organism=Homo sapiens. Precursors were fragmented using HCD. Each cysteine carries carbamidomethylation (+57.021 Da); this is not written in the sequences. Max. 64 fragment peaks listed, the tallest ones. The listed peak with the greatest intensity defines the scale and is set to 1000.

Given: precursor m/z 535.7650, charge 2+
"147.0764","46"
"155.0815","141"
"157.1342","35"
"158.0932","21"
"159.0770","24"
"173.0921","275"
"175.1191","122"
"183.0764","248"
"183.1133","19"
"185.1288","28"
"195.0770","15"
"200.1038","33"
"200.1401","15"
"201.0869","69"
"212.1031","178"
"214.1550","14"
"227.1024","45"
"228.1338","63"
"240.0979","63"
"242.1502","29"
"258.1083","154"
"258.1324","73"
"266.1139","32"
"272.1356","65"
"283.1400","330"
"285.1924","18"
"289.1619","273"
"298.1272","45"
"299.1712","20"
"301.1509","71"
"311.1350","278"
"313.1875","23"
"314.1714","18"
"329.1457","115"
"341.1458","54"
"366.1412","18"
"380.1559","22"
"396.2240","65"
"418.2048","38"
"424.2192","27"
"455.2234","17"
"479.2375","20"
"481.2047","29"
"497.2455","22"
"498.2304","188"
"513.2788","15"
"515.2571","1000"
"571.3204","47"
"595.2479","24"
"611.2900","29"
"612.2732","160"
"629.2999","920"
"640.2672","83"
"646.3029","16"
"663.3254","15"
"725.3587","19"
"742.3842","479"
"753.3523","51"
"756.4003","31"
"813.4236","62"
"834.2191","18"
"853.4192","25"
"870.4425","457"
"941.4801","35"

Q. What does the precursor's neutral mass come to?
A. It is 1069.515 Da, since (m/z − 1.00728) × 2 gives that value.

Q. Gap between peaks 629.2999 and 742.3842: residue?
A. The gap is 113.0843, which matches leucine or isoleucine (L/I), residue mass 113.0841.

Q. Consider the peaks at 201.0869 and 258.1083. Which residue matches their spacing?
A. The residue matching the gap of 57.0214 is glycine (G), residue mass 57.0215.

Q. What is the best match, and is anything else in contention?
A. EAGAINPENR, secure, 99%

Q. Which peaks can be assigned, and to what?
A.
157.1342	internal-AI-CO
158.0932	y1-NH3
173.0921	a2
175.1191	y1
183.0764	b2-H2O
185.1288	internal-AI
200.1038	internal-AGA
200.1401	internal-IN-CO
201.0869	b2
212.1031	internal-NP
227.1024	internal-PE
228.1338	internal-IN
240.0979	b3-H2O
242.1502	internal-GAI
258.1083	b3
272.1356	y2-NH3
289.1619	y2
299.1712	internal-AIN
301.1509	a4
311.1350	b4-H2O
313.1875	internal-AGAI
329.1457	b4
341.1458	internal-NPE
396.2240	internal-AINP
418.2048	y3
424.2192	b5-H2O
497.2455	y4-H2O
498.2304	y4-NH3
515.2571	y4
611.2900	y5-H2O
612.2732	y5-NH3
629.2999	y5
725.3587	y6-NH3
742.3842	y6
813.4236	y7
853.4192	y8-NH3
870.4425	y8
941.4801	y9

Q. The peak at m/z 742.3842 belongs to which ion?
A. The ion y6 gives the peak at m/z 742.3842; it corresponds to the last 6 residues (INPENR), charge 1+.

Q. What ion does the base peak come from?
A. m/z 515.2571, ion y4, the last 4 residues (PENR), charge 1+.

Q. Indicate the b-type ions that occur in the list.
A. b2, b3 and b4.

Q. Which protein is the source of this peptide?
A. Putative neutrophil cytosol factor 1B (NCF1B, A6NI72), residues 62 to 71 (shared; other genes: 2).